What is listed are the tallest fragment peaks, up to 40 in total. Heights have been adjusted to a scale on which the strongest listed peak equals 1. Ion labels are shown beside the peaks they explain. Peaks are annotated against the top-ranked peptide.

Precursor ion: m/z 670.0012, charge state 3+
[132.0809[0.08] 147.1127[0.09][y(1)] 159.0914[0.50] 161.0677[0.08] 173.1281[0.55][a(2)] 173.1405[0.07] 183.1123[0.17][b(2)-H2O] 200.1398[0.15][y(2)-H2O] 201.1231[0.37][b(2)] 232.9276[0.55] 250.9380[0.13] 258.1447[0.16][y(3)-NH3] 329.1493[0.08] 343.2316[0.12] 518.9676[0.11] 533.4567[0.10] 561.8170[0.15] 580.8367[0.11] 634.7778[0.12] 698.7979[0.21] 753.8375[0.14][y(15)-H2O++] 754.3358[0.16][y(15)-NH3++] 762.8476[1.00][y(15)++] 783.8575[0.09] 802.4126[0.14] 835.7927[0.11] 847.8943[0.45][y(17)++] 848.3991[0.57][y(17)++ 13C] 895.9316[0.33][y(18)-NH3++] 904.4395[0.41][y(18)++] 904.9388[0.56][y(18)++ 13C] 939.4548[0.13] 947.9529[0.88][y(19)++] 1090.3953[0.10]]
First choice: ISLGLPVGAVINC[Carbamidomethyl]ADNTGAK, carrying a calcium ion in place of two protons (+37.947 Da) at an undetermined site
Match probability: 0.40
Could also be: n/a

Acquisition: Organism of origin: Homo sapiens. Sample details: strain: HEK293T; material: recombinant protein purified from conditioned medium; genotype: wild type; protein: FBN1 C-terminal fragment. The enzyme used for digestion was trypsin. Instrument: Q Exactive; fragmentation: HCD.